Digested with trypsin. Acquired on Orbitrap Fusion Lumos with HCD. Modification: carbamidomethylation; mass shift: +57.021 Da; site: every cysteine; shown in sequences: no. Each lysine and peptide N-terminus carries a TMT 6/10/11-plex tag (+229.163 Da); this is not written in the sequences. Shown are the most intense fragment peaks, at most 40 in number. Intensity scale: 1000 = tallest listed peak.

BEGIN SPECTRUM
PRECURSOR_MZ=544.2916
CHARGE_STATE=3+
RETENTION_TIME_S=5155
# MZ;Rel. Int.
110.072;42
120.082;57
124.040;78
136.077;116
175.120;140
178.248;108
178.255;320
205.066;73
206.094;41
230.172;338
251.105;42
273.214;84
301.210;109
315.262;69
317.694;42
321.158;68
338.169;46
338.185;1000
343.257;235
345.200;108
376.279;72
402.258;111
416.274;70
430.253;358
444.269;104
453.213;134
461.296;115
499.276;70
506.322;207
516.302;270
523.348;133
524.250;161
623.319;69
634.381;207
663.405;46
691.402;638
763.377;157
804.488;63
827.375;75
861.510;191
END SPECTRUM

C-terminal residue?
Arginine [R].

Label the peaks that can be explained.
ion	m/z
y1 +R	175.120
y2 +Y	338.185
y3 +N[Deamidated]	453.213
y4 +A	524.250
y5 +V	623.319
y7 +GM[Oxidation]	827.375
b1 +L	343.257
b2 +Y	506.322
b3 +Q	634.381
b4 +G	691.402
b5 +I	804.488
b6 +G	861.510
y2-NH3	321.158
y7-CH4SO	763.377
a1	315.262
a4	663.405
internal GM[Oxidation]	205.066
immonium Y	136.077
cleaved tag	230.172

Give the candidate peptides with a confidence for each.
LYQGIGM[Oxidation]VAN[Deamidated]YR
Probability: 0.99

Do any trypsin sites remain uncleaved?
No site was missed.

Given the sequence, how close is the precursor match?
Error in ppm: +8.7 (calculated m/z 544.2869).

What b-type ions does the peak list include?
b1, b2, b3, b4, b5 and b6.

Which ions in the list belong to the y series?
y1, y2, y3, y4, y5 and y7.